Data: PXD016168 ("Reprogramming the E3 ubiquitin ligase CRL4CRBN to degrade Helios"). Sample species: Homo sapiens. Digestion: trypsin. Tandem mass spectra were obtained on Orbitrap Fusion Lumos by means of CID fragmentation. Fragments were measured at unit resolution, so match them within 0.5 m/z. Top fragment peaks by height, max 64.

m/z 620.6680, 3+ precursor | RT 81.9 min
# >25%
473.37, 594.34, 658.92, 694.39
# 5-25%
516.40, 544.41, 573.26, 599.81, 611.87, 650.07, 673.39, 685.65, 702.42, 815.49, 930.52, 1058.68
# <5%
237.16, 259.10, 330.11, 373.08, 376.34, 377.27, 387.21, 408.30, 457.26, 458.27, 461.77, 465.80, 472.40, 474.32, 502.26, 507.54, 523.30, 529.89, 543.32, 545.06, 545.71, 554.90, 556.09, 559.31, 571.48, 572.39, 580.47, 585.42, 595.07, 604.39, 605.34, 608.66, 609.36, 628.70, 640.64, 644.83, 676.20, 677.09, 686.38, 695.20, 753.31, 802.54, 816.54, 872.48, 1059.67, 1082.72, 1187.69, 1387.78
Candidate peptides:
1. (+229.16)-SAQWLDQEEAPK(+229.16) (99%)
Modified residues: a TMT 6/10/11-plex tag on the N-terminus and a TMT 6/10/11-plex tag on K12; Molecular formula: C77[13C]8H132N18[15N]2O26; Precursor mass error: -0.5 ppm; Share of listed intensity explained: 74%; Protein match: Histone-lysine N-methyltransferase SETMAR (SETMAR, Q53H47); Species: Homo sapiens; Neutral mass: 1858.982 Da; Stretches of unproven order: S1-Q3, D6-Q7
Explained peaks: 376.34 y1 | 473.37 y2 | 237.16 y2^2 | 544.41 y3 | 802.54 y5 | 523.30 y7^2 | 516.40 b3 | 702.42 b4 | 815.49 b5 | 408.30 b5^2 | 1058.68 b7 | 529.89 b7^2 | 594.34 b8^2 | 658.92 b9^2 | 694.39 b10^2 | 585.42 b8-18^2 | 650.07 b9-18^2 | 474.32 y2 M+1 | 816.54 b5 M+1 | 1059.67 b7 M+1